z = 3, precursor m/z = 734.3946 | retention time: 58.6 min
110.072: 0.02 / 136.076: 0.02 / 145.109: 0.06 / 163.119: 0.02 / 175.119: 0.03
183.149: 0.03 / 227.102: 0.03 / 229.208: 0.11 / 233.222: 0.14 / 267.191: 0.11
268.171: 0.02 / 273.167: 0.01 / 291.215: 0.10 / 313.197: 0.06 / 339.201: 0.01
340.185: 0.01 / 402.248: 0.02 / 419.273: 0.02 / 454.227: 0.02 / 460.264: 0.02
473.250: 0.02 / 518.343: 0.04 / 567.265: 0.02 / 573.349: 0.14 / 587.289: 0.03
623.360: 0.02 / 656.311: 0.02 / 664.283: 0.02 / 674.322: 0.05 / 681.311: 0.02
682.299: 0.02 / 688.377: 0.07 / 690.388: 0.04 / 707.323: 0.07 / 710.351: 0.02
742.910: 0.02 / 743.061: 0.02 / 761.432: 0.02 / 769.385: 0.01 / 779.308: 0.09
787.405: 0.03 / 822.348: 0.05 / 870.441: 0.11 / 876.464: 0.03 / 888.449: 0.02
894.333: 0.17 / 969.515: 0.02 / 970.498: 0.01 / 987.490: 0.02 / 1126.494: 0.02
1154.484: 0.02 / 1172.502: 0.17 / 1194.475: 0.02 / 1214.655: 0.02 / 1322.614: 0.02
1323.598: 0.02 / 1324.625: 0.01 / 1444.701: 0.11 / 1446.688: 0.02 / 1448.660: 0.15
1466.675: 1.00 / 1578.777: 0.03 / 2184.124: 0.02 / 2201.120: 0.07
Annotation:
291.215	y1
419.273	y2
518.343	y3
690.388	y5
761.432	y6
876.464	y7
1214.655	y10
273.167	b1
473.250	b3
587.289	b4
674.322	b5
787.405	b6
888.449	b7
402.248	y2-NH3
987.490	y8-NH3
656.311	b5-H2O
769.385	b6-H2O
870.441	b7-H2O
969.515	b8-H2O
970.498	b8-NH3
145.109	cleaved tag
Suggested sequence: [+144.1021]-QAENSLTVPLQDAGDVQK[+144.1021]
Match confidence: secure
Modifications: an iTRAQ 4-plex tag on the N-terminus and an iTRAQ 4-plex tag on K18; Molecular formula: C88[13C]6H157N25[15N]2O33; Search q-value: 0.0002; Order not shown by the fragments: A2-E3, P9-Q11, G14-D15

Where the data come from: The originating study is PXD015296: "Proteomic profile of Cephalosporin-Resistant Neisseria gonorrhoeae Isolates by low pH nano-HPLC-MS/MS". The sample under study is from Neisseria gonorrhoeae. Sample details: material: cells; medium: GC agar; time: 20 h growth; extract: whole-cell lysate, tryptic peptides; itraq channels: reference strain ATCC 49226 (114) and three cephalosporin-resistant clinical isolates (115, 116, 117). Cleaved with trypsin. Acquisition was done on Q Exactive.